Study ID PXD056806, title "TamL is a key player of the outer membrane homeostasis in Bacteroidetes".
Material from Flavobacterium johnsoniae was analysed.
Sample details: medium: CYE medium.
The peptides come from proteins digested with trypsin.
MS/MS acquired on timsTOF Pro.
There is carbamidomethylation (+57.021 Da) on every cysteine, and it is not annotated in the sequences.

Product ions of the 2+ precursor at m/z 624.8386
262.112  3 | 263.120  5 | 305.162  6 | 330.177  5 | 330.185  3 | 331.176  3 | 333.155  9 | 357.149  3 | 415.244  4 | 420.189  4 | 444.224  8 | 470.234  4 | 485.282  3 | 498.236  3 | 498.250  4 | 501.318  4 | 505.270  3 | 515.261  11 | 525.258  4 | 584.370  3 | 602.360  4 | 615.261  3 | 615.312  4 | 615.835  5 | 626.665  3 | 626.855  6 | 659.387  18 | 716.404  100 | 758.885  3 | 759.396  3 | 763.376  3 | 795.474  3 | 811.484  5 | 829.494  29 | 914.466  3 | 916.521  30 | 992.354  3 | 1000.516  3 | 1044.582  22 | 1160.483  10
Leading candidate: GFGASIGGTGLVGR
ID confidence: high, 99%
Also possible: n/a
Theoretical neutral mass: 1247.6622 Da
Observed mass: 1247.663 Da
Identified fragments:
m/z 305.162: a4
m/z 333.155: b4
m/z 415.244: y9(2+)
m/z 420.189: b5
m/z 485.282: y11-H2O(2+)
m/z 501.318: y5
m/z 515.261: b6-H2O
m/z 602.360: y6
m/z 615.835: precursor-H2O(2+)
m/z 659.387: y7
m/z 716.404: y8
m/z 811.484: y9-H2O
m/z 829.494: y9
m/z 916.521: y10
m/z 1044.582: y12